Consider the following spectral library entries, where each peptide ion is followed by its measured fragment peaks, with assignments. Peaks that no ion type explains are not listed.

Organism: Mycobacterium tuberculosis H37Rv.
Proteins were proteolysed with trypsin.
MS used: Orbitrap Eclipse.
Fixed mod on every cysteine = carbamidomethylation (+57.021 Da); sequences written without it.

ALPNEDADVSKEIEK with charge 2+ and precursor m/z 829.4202
737.36[999] y13++ / 728.85[184] y13-NH3++ / 276.16[129] y2 / 1018.55[107] y9 / 728.36[106] y13-H2O++ / 947.50[104] y8
157.13[103] a2 / 688.83[100] y12++ / 832.47[97] y7 / 341.15[91] internal-PNE / 518.28[90] y4 / 212.10[89] internal-PN
1376.67[85] y12 / 456.17[80] internal-PNED / 1262.61[77] y11 / 258.15[74] y2-H2O / 642.24[74] internal-PNEDAD / 1133.56[72] y10
680.32[71] y12-NH3++ / 129.10[63] y1-H2O / 1473.73[63] y13 / 389.24[56] y3 / 147.11[52] y1 / 733.42[52] y6
Confidence: confident, 99%

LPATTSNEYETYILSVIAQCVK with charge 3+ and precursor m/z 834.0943
136.08[999] Imm-Y / 718.39[803] y6 / 904.49[724] y8 / 1189.54[708] b11-H2O / 1017.57[638] y9 / 605.31[497] y5
314.21[307] internal-ILS / 201.12[267] internal-LS / 183.15[257] a2 / 534.27[236] y4 / 1207.56[235] b11 / 814.40[234] b8
406.22[220] y3 / 1106.49[216] b10 / 887.46[209] y8-NH3 / 977.46[208] b9 / 817.47[195] y7 / 211.14[194] b2
1370.63[182] b12 / 129.10[168] y1-H2O / 282.18[165] b3 / 173.13[160] internal-LS-CO / 296.20[160] internal-ILS-H2O / 1352.60[150] b12-H2O
147.11[144] y1 / 517.25[129] y4-NH3
Confidence: confident, 99%

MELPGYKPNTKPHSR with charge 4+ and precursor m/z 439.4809
496.26[999] y4 / 936.50[540] y8 / 175.12[353] y1 / 261.09[334] b2 / 461.25[322] y12+++ / 233.10[319] a2
468.75[246] y8++ / 642.85[179] y11++ / 136.08[145] Imm-Y / 248.64[137] y4++ / 318.15[135] internal-PGY / 110.07[105] Imm-H
691.38[104] y12++ / 441.25[101] internal-KPNT / 532.80[97] y9++ / 624.36[90] y5 / 399.21[81] y3 / 919.48[73] y8-NH3
446.24[67] internal-PGYK / 607.33[63] y5-NH3 / 725.41[62] y6
Confidence: confident, 99%